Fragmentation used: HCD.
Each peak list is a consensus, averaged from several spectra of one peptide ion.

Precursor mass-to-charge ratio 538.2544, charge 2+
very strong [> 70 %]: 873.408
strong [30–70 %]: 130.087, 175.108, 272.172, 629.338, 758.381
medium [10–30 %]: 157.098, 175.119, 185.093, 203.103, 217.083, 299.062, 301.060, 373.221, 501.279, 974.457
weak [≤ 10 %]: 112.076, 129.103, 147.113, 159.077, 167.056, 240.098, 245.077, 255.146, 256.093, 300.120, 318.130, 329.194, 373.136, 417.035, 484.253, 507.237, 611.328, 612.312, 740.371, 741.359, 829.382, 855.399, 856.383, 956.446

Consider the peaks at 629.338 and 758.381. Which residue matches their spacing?
The step is 129.043; glutamate (E) has residue mass 129.043 and matches it.

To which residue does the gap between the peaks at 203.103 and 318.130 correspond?
The interval measures 115.027 and matches aspartate (D), residue mass 115.027.

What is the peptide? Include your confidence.
- TTDEQQTPR | 0.99

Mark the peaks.
- y1, 175.12
- y2, 272.17
- y3, 373.22
- y4, 501.28
- y5, 629.34
- y6, 758.38
- y7, 873.41
- y8, 974.46
- b2, 203.10
- b3, 318.13
- y2-17, 255.15
- y4-17, 484.25
- y5-18, 611.33
- y5-17, 612.31
- y6-18, 740.37
- y6-17, 741.36
- y7-18, 855.40
- y7-17, 856.38
- y8-18, 956.45
- b2-18, 185.09
- b3-18, 300.12
- a2, 175.11
- int TD, 217.08
- int DE, 245.08
- int DEQ, 373.14

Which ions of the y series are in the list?
y1, y2, y3, y4, y5, y6, y7 and y8.

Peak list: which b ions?
b2 and b3.

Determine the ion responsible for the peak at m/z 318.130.
m/z 318.130 is assigned as b3, that is, the first 3 residues (TTD), charge 1+.